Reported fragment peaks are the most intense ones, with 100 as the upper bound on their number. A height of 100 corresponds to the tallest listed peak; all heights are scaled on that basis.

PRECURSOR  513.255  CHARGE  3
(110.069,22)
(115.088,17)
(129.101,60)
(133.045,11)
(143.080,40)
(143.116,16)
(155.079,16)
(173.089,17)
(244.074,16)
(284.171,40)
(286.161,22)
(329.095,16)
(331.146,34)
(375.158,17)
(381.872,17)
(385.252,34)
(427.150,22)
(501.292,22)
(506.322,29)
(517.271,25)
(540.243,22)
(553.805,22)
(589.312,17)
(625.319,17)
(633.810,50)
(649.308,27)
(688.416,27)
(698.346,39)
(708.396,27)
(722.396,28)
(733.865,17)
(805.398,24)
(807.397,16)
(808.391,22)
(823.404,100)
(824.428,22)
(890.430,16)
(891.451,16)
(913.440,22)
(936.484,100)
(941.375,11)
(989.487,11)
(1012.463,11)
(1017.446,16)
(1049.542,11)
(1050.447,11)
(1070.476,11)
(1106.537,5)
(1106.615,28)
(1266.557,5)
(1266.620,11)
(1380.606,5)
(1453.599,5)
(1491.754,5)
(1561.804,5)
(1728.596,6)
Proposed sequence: AAEC(cam)GLIDSSHLHK
Confidence in the match: very high, 99%
Mods: carbamidomethylation on C4; Backbone bonds with an ion: 7 of 13; Precursor neutral mass: 1536.743 Da; Stretches of unproven order: G5-L6, D8-L12, H13-K14
Ions assigned:
284.171 → y2
823.404 → y7
936.484 → y8
1106.615 → y10
553.805 → y10(2+)
1266.620 → y11
633.810 → y11(2+)
698.346 → y12(2+)
733.865 → y13(2+)
143.080 → b2
129.101 → y1-H2O
805.398 → y7-H2O
115.088 → a2
110.069 → imm(H)

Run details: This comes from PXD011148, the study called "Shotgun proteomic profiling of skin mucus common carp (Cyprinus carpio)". Organism(s): Cyprinus carpio. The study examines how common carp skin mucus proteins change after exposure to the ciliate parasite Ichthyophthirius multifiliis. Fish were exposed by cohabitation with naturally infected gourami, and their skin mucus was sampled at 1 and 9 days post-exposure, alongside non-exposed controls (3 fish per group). Sample conditions: material: skin mucus; treatment: Ichthyophthirius multifiliis exposure by cohabitation; time: 9 days post-exposure; group: exposed 9 days. For digestion, trypsin was used. Data acquired on TripleTOF 5600.